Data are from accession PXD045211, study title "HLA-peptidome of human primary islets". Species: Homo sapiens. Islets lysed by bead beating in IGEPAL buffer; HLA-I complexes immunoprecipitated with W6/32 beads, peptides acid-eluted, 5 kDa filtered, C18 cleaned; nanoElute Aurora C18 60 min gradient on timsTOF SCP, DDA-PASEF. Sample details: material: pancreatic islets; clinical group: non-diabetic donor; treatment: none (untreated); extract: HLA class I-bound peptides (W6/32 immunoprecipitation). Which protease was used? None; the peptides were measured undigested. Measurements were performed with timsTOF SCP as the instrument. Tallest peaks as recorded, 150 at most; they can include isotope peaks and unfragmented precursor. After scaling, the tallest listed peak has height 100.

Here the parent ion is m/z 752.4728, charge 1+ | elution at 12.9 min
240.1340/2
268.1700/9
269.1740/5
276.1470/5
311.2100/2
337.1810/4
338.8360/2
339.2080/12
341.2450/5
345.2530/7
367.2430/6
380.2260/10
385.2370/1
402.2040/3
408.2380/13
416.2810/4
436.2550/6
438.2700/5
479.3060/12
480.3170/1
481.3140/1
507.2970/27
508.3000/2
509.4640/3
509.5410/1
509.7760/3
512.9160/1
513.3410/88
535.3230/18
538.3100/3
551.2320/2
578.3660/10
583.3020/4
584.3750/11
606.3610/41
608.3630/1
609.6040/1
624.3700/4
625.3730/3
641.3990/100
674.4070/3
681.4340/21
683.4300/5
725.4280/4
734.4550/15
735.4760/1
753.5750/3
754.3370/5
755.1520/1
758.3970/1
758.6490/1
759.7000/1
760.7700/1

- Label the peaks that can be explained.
  240.1340 is b3+ | 268.1700 is internal PAV | 337.1810 is b4+ | 339.2080 is internal APAV | 345.2530 is y3+ | 380.2260 is a5+ | 408.2380 is b5+ | 416.2810 is y4+ | 436.2550 is internal PAPAV | 479.3060 is a6+ | 480.3170 is a6+ isotope | 507.2970 is b6+ | 508.3000 is b6+ isotope | 513.3410 is y5+ | 535.3230 is internal PAPAVV | 578.3660 is a7+ | 584.3750 is y6+ | 606.3610 is b7+ | 681.4340 is y7+ | 734.4550 is parent-H2O+

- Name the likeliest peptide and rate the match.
  1) APAPAVVK 99%

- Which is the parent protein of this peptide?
  Large ribosomal subunit protein eL8 (RPL7A, P62424), residues 13 to 20.